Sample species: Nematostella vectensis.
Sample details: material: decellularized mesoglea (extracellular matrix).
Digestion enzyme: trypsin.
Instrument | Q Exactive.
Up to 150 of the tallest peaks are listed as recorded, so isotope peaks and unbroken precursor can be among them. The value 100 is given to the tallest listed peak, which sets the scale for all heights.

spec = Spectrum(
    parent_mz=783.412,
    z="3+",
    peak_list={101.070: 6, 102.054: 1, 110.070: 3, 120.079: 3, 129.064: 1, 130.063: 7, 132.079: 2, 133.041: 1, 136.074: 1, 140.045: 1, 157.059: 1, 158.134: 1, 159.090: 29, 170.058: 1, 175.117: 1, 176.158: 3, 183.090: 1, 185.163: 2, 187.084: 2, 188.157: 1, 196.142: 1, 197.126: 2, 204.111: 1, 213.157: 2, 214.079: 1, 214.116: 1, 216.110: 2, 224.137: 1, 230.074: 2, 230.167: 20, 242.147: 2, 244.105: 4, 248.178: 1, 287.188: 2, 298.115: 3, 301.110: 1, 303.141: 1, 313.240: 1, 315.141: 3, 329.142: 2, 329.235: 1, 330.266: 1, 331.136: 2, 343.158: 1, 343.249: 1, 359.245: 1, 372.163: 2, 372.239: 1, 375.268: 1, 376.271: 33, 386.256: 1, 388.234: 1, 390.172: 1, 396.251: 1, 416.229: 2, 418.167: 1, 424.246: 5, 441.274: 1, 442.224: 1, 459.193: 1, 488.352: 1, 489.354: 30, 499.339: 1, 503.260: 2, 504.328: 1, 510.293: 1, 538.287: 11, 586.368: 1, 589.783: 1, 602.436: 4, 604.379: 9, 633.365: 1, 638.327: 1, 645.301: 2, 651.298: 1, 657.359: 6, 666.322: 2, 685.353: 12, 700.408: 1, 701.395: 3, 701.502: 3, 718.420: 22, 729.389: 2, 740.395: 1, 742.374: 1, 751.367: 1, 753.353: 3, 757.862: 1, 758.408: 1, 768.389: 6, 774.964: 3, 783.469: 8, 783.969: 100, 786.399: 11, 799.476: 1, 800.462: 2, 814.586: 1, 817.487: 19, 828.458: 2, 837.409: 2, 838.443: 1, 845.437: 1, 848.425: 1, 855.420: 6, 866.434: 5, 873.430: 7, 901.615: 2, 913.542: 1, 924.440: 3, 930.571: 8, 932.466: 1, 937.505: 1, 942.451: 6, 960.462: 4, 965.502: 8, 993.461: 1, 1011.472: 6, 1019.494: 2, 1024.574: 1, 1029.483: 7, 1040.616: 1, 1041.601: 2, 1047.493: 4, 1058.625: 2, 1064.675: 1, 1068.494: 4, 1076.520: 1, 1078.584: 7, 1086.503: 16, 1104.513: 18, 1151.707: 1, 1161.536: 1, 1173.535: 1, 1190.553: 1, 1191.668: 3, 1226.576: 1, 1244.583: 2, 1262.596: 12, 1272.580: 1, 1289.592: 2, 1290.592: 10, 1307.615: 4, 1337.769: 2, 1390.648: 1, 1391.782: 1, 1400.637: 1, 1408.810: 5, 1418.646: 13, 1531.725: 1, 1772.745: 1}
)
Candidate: (tmt)-GHNFTSSSGWQIVNDIK(tmt)
How sure: 99%
Other possibilities: n/a
Chemical formula: C99[13C]8H164N26[15N]2O31; Calculated monoisotopic mass: 2347.2326 Da; Explained intensity: 61%; Bond coverage: 16 of 16; Protein: Actin-like protein (NEMVEDRAFT_v1g72142, A7S2B1); Position in protein: 195-211; Residues whose order the peaks leave open: none
Explained peaks:
m/z 376.271: y1+
m/z 489.354: y2+
m/z 604.379: y3+
m/z 718.420: y4+
m/z 817.487: y5+
m/z 930.571: y6+
m/z 1058.625: y7+
m/z 287.188: b1+
m/z 424.246: b2+
m/z 538.287: b3+
m/z 685.353: b4+
m/z 786.399: b5+
m/z 873.430: b6+
m/z 960.462: b7+
m/z 1047.493: b8+
m/z 1104.513: b9+
m/z 1290.592: b10+
m/z 1418.646: b11+
m/z 1531.725: b12+
m/z 359.245: y1-NH3+
m/z 586.368: y3-H2O+
m/z 700.408: y4-H2O+
m/z 701.395: y4-NH3+
m/z 799.476: y5-H2O+
m/z 800.462: y5-NH3+
m/z 913.542: y6-NH3+
m/z 1040.616: y7-H2O+
m/z 1041.601: y7-NH3+
m/z 729.389: y11-H2O++
m/z 768.389: b5-H2O+
m/z 855.420: b6-H2O+
m/z 942.451: b7-H2O+
m/z 1029.483: b8-H2O+
m/z 1086.503: b9-H2O+
m/z 1272.580: b10-H2O+
m/z 1400.637: b11-H2O+
m/z 757.862: b12-NH3++
m/z 396.251: a2+
m/z 510.293: a3+
m/z 657.359: a4+
m/z 758.408: a5+
m/z 845.437: a6+
m/z 932.466: a7+
m/z 1019.494: a8+
m/z 1076.520: a9+
m/z 1262.596: a10+
m/z 1390.648: a11+
m/z 185.163: internal-IV-CO
m/z 213.157: internal-IV
m/z 214.116: internal-VN
m/z 216.110: internal-GW-CO
m/z 230.074: internal-ND
m/z 242.147: internal-QI
m/z 244.105: internal-GW
m/z 315.141: internal-WQ
m/z 329.142: internal-VND
m/z 331.136: internal-SGW
m/z 343.158: internal-NDI
m/z 372.163: internal-GWQ
m/z 418.167: internal-SSGW
m/z 442.224: internal-IVND
m/z 459.193: internal-SGWQ
m/z 101.070: immonium Q
m/z 110.070: immonium H
m/z 120.079: immonium F
m/z 159.090: immonium W
m/z 230.167: whole tag